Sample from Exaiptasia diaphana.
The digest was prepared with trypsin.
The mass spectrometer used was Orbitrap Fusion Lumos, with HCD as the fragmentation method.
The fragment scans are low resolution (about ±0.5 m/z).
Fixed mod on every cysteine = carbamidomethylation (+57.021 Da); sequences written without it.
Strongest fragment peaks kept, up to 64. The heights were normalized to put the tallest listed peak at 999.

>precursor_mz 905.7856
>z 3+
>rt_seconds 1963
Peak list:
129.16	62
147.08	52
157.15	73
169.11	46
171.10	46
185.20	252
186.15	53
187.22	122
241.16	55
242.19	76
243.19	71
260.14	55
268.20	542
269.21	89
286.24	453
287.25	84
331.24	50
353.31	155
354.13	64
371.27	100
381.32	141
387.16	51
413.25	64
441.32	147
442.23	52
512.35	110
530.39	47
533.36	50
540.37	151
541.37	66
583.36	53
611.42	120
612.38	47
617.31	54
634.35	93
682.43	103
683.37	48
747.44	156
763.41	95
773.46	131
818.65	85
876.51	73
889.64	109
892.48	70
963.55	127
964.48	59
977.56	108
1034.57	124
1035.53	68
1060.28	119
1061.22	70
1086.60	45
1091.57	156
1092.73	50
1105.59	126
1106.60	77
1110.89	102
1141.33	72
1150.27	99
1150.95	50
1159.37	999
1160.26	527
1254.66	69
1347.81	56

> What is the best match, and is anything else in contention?
LATIPTGGGAVAASGGSGGGAAAAEETKEEK, high, 99%

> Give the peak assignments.
y1 at 147.08; y4 at 533.36; y5 at 634.35; y6 at 763.41; y7 at 892.48; y8 at 963.55; y9 at 1034.57; y10 at 1105.59; y14 at 1347.81; y18++ at 818.65; y20++ at 889.64; y25++ at 1060.28; y26++ at 1110.89; y27++ at 1159.37; y27+++ at 773.46; b2 at 185.20; b3 at 286.24; y1-H2O at 129.16; y3-H2O at 387.16; y27-H2O++ at 1150.27; b3-H2O at 268.20; b4-H2O at 381.32; a2 at 157.15; a4 at 371.27; y8 13C at 964.48; y9 13C at 1035.53; y10 13C at 1106.60

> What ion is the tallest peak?
Peak m/z 1159.37 -> y27++: the last 27 residues (PTGGGAVAASGGSGGGAAAAEETKEEK), charge 2+.